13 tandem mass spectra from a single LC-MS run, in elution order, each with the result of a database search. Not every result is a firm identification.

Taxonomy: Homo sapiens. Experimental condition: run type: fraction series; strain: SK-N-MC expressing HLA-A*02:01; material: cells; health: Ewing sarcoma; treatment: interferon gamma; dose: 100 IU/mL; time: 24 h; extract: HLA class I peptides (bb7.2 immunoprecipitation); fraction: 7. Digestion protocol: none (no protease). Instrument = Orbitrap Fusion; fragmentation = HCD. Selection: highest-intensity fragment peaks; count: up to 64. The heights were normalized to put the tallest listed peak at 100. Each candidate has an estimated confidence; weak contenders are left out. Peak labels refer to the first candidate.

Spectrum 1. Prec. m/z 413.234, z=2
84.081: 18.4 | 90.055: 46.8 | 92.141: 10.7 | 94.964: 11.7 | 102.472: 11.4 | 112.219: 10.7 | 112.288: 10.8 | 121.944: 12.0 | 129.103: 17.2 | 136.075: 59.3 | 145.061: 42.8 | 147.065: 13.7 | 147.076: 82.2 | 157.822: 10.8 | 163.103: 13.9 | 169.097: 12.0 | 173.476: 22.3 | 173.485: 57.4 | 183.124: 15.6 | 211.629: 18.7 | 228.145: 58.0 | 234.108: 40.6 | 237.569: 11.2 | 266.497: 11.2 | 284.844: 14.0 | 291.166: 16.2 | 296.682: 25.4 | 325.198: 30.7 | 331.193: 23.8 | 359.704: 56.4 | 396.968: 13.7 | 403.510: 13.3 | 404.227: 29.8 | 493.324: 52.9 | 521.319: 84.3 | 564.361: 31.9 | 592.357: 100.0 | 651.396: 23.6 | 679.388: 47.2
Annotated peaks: no ion series assigned
Ranking: no peptide assigned
Observed mass: 824.453 Da

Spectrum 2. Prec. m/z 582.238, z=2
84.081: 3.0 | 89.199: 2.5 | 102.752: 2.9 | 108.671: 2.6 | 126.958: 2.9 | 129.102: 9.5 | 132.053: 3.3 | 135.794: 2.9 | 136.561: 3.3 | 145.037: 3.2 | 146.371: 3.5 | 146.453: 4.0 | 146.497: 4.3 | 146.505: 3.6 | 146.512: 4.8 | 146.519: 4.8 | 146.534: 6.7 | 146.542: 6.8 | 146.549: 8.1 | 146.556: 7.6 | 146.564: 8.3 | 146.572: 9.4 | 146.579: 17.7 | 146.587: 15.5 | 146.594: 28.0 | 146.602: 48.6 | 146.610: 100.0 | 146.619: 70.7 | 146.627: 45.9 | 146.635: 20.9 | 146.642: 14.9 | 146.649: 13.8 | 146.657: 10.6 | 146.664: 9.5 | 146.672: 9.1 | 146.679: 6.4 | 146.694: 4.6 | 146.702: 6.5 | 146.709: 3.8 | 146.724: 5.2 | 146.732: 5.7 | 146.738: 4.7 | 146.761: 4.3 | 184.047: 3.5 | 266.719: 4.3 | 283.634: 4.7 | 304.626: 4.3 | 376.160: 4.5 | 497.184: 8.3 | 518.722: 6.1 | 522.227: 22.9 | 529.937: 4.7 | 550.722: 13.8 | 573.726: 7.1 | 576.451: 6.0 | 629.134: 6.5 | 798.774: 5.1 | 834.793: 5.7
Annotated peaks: no ion series assigned
Ranking: no reliable match
Observed mass: 1162.461 Da

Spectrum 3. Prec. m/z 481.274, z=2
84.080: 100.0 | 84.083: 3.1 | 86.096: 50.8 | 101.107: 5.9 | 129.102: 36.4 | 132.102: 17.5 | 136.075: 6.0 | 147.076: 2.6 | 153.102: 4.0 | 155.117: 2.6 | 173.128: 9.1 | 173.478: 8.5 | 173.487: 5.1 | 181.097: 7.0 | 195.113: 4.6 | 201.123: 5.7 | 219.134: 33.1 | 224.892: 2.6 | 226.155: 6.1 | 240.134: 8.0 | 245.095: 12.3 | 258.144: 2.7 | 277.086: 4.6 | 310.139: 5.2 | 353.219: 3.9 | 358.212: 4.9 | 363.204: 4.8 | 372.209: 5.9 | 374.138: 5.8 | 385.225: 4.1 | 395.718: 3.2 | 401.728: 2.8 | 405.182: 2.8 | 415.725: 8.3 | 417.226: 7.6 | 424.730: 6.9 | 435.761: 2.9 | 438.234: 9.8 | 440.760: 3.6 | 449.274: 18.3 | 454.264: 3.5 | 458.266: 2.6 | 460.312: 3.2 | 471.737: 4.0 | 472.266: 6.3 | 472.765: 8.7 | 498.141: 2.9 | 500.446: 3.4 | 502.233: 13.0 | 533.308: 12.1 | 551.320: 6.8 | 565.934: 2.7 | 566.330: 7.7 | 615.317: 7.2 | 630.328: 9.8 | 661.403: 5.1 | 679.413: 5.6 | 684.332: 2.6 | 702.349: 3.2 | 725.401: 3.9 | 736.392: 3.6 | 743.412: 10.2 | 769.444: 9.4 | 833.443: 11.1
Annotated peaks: y1 +L (132.102); y2 +S (219.134); y4 +KI (460.312); y6 +M(+15.99)E (736.392); y7 +P (833.443); y7^2+ (417.226); b2 +KP (226.155); b4 +M(+15.99)E (502.233); b5 +K (630.328); b6 +I (743.412); b6^2+ (372.209); b7^2+ +S (415.725); y2-H2O (201.123); y7-CH4SO (769.444); y7-CH4SO^2+ (385.225); b4-CH4SO (438.234); b5-CH4SO (566.330); b6-CH4SO (679.413); b6-H2O (725.401); b6-H2O^2+ (363.204); a1 (101.107); precursor-CH4SO^2+ (449.274); precursor-H2O^2+ (472.266); int PM(+15.99)E (374.138); int M(+15.99)EK (405.182); int PM(+15.99)EKI (615.317); int PM(+15.99)EKIS (702.349); K-NH3 immonium (84.080); L/I immonium (86.096)
Ranking:
* KPM(+15.99)EKISL (90%)
Calculated monoisotopic mass: 960.5314 Da; Backbone bonds with an ion: 6 of 7; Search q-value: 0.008; Observed mass: 960.533 Da

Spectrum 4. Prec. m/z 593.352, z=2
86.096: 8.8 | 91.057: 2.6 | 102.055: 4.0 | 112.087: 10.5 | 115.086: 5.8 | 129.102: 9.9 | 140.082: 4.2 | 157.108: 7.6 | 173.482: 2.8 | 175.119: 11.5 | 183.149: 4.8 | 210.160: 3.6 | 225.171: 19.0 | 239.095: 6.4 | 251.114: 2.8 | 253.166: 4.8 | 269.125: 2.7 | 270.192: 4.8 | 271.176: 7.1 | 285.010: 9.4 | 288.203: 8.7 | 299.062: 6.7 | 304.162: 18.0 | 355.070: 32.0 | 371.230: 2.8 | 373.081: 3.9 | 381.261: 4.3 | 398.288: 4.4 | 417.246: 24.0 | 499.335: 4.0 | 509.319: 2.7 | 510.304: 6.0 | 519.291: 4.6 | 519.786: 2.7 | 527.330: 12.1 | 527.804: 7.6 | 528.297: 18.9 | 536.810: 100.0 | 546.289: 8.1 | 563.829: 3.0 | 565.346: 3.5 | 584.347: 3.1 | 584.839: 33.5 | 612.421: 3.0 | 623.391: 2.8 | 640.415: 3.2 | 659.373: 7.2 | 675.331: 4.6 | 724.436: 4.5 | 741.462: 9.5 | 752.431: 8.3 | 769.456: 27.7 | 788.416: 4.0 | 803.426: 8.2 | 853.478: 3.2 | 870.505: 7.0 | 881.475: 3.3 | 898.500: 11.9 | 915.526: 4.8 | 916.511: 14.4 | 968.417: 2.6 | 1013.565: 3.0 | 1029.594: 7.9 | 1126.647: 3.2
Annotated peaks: y2 +RI (288.203); y3 +E (417.246); y4 +E (546.289); y5 +L (659.373); y6 +E (788.416); y7 +K (916.511); y8 +I (1029.594); b2 +RI (270.192); b3 +K (398.288); b4 +E (527.330); b5 +L (640.415); b6 +E (769.456); b7 +E (898.500); b8^2+ +R (527.804); y2-NH3 (271.176); b2-NH3 (253.166); b3-NH3 (381.261); b4-H2O (509.319); b4-NH3 (510.304); b5-NH3 (623.391); b6-NH3 (752.431); b7-NH3 (881.475); b8-NH3^2+ (519.291); a4 (499.335); a5 (612.421); a6 (741.462); a7 (870.505); precursor-H2O^2+ (584.347); precursor-NH3^2+ (584.839); int IKE (371.230); L/I immonium (86.096); E immonium (102.055); R-NH3 immonium (112.087)
Ranking:
* RIKELEERI (75%)
* RLKEIEERL (25%)
Observed mass: 1184.689 Da

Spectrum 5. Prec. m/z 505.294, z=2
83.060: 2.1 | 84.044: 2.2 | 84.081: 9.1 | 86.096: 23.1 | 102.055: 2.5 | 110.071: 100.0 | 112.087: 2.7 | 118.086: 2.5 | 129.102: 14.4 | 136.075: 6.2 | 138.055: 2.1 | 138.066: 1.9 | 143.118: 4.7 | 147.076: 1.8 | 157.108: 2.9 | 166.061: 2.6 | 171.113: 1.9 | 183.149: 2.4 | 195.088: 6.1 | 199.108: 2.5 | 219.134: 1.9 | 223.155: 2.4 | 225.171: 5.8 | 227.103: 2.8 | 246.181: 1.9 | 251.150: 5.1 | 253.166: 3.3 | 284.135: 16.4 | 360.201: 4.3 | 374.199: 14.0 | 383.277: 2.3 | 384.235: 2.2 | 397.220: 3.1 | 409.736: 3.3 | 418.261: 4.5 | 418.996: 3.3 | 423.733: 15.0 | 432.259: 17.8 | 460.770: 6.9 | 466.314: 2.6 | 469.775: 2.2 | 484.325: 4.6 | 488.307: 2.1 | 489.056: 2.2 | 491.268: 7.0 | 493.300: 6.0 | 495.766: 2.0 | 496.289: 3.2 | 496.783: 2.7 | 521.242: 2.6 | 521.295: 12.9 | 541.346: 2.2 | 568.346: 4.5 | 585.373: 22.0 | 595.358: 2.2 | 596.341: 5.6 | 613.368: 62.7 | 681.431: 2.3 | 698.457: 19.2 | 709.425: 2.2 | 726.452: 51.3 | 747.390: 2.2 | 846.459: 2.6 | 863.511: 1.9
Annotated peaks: y2 +GA (147.076); y3 +H (284.135); y4 +I (397.220); b4 (484.325); b5 +E (613.368); b6 +I (726.452); b7 +H (863.511); b7^2+ (432.259); b8^2+ +G (460.770); b4-H2O (466.314); b5-H2O (595.358); b5-NH3 (596.341); b6-NH3 (709.425); a5 (585.373); a6 (698.457); precursor-H2O^2+ (496.289); precursor-NH3^2+ (496.783); int HG (195.088); int IH-CO (223.155); int IH (251.150); int LRL (383.277); E-H2O immonium (84.044); L/I immonium (86.096); E immonium (102.055); H immonium (110.071); R-NH3 immonium (112.087)
Ranking:
* TLRLEIHGA (90%)
Calculated monoisotopic mass: 1008.5716 Da; Backbone bonds with an ion: 5 of 8; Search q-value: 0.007; Observed mass: 1008.573 Da

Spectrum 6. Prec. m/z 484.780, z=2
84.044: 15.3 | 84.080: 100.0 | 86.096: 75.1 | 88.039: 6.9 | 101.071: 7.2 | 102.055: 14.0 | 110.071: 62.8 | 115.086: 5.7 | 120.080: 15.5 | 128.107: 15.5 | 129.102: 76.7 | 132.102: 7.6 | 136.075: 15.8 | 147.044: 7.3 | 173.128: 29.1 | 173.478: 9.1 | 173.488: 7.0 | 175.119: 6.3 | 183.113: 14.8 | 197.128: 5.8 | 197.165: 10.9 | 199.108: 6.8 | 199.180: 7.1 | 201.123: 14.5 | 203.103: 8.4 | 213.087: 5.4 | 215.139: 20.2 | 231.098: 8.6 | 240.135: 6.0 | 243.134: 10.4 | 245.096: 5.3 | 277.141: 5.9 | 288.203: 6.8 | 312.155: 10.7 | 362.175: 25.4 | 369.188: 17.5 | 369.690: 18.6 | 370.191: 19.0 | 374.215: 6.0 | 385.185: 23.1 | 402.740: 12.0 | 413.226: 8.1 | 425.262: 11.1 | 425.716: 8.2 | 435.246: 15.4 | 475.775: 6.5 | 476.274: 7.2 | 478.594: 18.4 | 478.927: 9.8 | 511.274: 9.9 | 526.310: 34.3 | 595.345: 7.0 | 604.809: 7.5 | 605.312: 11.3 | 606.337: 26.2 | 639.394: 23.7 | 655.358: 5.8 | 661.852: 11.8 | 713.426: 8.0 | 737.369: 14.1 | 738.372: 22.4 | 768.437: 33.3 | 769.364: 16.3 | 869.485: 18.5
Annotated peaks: y1 +I (132.102); y2 +R (288.203); y3 +H (425.262); y4 +T (526.310); y5 +L (639.394); y6 +E (768.437); y7 +T (869.485); y7^2+ (435.246); b2 +VT (201.123); b2-H2O (183.113); b3-H2O (312.155); a2 (173.128); precursor-H2O^2+ (475.775); E-H2O immonium (84.044); L/I immonium (86.096); E immonium (102.055); H immonium (110.071); precursor-H2O^2+ isotope (476.274)
Ranking:
* VTELTHRI (99%)
Calculated monoisotopic mass: 967.5451 Da; Backbone bonds with an ion: 7 of 7; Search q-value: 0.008; Observed mass: 967.545 Da

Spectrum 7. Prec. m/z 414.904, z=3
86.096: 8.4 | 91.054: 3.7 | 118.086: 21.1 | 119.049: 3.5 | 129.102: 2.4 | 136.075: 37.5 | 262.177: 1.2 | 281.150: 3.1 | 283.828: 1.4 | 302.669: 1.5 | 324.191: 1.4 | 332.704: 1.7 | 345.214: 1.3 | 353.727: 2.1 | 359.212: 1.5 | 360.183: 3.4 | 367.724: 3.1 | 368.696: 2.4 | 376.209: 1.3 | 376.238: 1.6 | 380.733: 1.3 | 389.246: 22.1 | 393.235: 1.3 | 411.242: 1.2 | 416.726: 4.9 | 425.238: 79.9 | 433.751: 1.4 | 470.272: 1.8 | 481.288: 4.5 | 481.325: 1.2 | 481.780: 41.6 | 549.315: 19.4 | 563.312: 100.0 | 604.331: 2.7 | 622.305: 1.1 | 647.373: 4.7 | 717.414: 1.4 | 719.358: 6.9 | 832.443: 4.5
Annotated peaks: y1 +V (118.086); y2 +Y (281.150); b4^2+ (262.177); b6^2+ +PN (367.724); b7^2+ +D (425.238); b8^2+ +I (481.780); b9^2+ +Y (563.312); b6-NH3 (717.414); b6-NH3^2+ (359.212); b7-NH3 (832.443); b7-NH3^2+ (416.726); L/I immonium (86.096); Y immonium (136.075)
Ranking:
* LPRRPNDIYV (95%)
Calculated monoisotopic mass: 1241.6881 Da; Backbone bonds with an ion: 5 of 9; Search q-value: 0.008; Observed mass: 1241.690 Da

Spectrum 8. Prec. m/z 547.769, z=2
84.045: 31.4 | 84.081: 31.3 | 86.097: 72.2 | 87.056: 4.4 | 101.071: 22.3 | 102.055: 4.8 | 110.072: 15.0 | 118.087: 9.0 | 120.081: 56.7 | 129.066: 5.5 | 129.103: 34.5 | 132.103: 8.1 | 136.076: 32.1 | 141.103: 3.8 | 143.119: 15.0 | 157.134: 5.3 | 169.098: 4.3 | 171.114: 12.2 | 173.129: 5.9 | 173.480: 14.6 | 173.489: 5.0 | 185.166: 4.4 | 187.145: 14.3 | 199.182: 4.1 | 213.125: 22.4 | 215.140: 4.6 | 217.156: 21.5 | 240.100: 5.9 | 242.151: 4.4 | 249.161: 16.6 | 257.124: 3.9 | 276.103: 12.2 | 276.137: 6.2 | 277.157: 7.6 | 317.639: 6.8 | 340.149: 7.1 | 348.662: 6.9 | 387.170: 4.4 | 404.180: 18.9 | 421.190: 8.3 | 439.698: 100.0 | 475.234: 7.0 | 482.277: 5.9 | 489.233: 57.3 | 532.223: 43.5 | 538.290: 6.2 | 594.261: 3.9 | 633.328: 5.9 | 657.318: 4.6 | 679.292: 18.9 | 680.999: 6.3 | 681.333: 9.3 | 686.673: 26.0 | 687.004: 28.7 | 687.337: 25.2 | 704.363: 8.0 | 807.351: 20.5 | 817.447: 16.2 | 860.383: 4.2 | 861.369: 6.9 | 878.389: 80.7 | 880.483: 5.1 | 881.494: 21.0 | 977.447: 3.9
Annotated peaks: y1 +V (118.087); y2 +V (217.156); b2 +M(+15.99)Q (276.103); b4 +QQ (532.223); b5 +F (679.292); b6 +Q (807.351); b7 +A (878.389); b7-H2O (860.383); b7-NH3 (861.369); int QFQA (475.234); Q-NH3 immonium (84.045); Q immonium (101.071); F immonium (120.081)
Ranking:
* M(+15.99)QQQFQAVV (98%)
Calculated monoisotopic mass: 1093.5226 Da; Backbone bonds with an ion: 6 of 8; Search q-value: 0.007; Observed mass: 1093.523 Da

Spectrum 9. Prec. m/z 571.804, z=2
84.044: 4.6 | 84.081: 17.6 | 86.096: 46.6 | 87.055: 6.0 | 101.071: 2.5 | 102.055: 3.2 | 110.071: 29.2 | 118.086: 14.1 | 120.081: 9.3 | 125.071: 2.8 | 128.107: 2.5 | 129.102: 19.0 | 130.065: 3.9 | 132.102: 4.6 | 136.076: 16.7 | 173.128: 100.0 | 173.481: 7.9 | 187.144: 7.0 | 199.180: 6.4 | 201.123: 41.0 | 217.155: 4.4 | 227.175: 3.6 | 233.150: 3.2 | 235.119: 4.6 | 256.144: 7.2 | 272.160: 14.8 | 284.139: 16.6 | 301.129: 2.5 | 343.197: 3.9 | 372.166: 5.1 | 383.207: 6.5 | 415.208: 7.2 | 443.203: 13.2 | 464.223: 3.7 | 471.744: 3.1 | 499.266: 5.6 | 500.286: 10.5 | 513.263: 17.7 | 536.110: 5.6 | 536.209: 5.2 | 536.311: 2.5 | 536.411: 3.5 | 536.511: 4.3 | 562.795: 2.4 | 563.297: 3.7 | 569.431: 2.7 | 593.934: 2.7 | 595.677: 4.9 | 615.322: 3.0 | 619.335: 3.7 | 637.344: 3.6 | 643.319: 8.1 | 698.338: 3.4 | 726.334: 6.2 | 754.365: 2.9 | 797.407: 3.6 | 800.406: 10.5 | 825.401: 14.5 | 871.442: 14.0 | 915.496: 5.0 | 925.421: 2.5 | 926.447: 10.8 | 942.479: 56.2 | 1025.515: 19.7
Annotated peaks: y1 +V (118.086); y2 +V (217.155); y4 +PW (500.286); y5 +H (637.344); y6 +Y (800.406); y7 +A (871.442); y8 +A (942.479); y8^2+ (471.744); b2 +SL (201.123); b3 +A (272.160); b4 +A (343.197); b6 +YH (643.319); b8 +PW (926.447); b9 +V (1025.515); b9^2+ (513.263); a2 (173.128); a6 (615.322); precursor-H2O^2+ (562.795); int HP (235.119); int PW-CO (256.144); int PW (284.139); int YH (301.129); int AYH (372.166); int PWV (383.207); int AAYH (443.203); L/I immonium (86.096); H immonium (110.071); Y immonium (136.076)
Ranking:
* SLAAYHPWVV (99%)
Calculated monoisotopic mass: 1141.5920 Da; Backbone bonds with an ion: 7 of 9; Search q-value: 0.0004; Observed mass: 1141.593 Da

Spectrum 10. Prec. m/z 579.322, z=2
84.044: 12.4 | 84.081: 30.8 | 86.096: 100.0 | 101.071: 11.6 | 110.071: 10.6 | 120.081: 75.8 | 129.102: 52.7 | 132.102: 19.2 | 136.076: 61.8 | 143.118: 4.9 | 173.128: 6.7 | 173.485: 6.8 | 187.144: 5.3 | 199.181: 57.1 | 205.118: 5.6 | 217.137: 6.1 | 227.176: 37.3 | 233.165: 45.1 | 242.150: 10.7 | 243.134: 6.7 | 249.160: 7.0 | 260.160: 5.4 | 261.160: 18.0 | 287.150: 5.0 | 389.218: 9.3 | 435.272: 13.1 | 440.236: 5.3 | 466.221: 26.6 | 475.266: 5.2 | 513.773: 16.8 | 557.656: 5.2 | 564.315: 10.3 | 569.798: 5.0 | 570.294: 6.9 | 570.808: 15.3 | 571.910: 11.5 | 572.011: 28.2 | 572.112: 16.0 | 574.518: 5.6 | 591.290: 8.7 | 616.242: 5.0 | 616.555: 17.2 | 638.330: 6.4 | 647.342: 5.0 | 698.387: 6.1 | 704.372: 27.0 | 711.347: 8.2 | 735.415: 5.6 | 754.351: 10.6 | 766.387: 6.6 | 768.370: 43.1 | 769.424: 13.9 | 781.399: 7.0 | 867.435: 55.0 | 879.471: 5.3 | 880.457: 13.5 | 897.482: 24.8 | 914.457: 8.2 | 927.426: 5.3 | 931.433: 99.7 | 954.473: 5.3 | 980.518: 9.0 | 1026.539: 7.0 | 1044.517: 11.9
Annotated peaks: y1 +L (132.102); y2 +Q (260.160); y4 +FY (570.294); y5 +K (698.387); y6 +A (769.424); y7 +Q (897.482); b2 +FL (261.160); b3 +Q (389.218); b6 +AKF (735.415); b8 +YQ (1026.539); b8^2+ (513.773); y2-H2O (242.150); y2-NH3 (243.134); a2 (233.165); precursor-NH3^2+ (570.808); int QAKF (475.266); Q-NH3 immonium (84.044); K-NH3 immonium (84.081); L/I immonium (86.096); Q immonium (101.071); F immonium (120.081); Y immonium (136.076)
Ranking:
* FLQAKFYQL (99%)
Calculated monoisotopic mass: 1156.6281 Da; Backbone bonds with an ion: 7 of 8; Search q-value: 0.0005; Observed mass: 1156.629 Da
Looks chimeric with: ILYGM(+15.99)EFRL (2+), giving b2 (227.176); y3 (435.272); y4 (564.315); y5 (711.347); y6 (768.370); y7 (931.433); y8 (1044.517)

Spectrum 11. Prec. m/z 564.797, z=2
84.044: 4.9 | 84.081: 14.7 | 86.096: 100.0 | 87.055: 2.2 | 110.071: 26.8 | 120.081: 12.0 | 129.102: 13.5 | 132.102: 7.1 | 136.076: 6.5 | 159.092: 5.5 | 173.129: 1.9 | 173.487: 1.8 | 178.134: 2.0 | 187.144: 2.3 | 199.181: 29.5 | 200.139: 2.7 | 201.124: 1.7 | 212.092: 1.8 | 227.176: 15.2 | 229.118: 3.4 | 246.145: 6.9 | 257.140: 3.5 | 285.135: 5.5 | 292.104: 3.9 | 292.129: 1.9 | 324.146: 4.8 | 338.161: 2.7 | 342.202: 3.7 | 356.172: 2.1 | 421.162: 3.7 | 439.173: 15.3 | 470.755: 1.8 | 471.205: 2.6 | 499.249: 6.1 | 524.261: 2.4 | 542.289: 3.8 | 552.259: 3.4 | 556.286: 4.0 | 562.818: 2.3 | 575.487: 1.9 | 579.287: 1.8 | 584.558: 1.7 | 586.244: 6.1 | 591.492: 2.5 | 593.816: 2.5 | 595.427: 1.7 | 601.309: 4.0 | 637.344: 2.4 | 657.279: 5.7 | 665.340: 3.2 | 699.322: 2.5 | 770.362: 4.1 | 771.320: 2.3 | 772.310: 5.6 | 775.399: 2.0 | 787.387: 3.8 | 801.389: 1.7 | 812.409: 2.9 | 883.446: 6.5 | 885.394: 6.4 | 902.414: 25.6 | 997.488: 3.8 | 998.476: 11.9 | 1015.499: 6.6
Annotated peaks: y1 +L (132.102); y2 +N (246.145); y5 +HFA (601.309); y6 +W (787.387); y7 +D (902.414); y8 +L (1015.499); b2 +IL (227.176); b3 +D (342.202); b5 +WH (665.340); b6 +F (812.409); b7 +A (883.446); b8 +N (997.488); b8^2+ (499.249); y2-NH3 (229.118); y6-NH3 (770.362); y7-NH3 (885.394); y8-NH3 (998.476); a2 (199.181); a5 (637.344); precursor-NH3^2+ (556.286); int HF-CO (257.140); int HF (285.135); int WH (324.146); int HFA (356.172); int DWH (439.173); int LDWH (552.259); int DWHF (586.244); L/I immonium (86.096); N immonium (87.055); H immonium (110.071); F immonium (120.081); W immonium (159.092)
Ranking:
* ILDWHFANL (99%)
Calculated monoisotopic mass: 1127.5764 Da; Backbone bonds with an ion: 8 of 8; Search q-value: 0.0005; Observed mass: 1127.579 Da

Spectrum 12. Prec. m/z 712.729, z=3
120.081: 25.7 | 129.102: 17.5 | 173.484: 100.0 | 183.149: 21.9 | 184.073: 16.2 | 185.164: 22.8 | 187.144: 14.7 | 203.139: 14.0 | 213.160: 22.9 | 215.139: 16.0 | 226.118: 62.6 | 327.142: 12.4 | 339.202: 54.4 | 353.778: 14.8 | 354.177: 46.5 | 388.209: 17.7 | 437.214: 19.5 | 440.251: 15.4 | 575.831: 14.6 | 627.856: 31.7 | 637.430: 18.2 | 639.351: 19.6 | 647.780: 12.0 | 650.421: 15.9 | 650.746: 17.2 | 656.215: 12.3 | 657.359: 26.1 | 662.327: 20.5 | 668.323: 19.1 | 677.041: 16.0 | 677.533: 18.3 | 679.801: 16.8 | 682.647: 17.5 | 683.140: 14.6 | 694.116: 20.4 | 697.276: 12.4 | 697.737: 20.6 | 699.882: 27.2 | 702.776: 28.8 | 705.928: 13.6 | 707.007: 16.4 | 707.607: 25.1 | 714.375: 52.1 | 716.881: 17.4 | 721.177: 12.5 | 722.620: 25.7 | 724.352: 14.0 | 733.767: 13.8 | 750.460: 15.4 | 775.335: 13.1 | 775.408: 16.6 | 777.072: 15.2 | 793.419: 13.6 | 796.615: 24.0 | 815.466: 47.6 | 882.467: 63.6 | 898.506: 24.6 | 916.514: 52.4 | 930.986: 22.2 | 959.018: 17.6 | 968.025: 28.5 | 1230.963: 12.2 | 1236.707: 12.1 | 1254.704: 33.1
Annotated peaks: no ion series assigned
Ranking: no confident match
Observed mass: 2135.165 Da

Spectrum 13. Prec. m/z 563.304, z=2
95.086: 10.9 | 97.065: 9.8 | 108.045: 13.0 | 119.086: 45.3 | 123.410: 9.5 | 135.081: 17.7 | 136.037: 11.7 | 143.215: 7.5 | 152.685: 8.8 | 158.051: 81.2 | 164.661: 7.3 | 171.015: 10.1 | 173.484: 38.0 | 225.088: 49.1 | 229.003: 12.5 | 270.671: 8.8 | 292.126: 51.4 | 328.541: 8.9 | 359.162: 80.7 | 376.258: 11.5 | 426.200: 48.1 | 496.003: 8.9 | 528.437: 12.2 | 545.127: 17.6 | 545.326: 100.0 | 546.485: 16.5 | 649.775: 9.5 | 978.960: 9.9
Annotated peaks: no ion series assigned
Ranking: no confident match
Observed mass: 1124.593 Da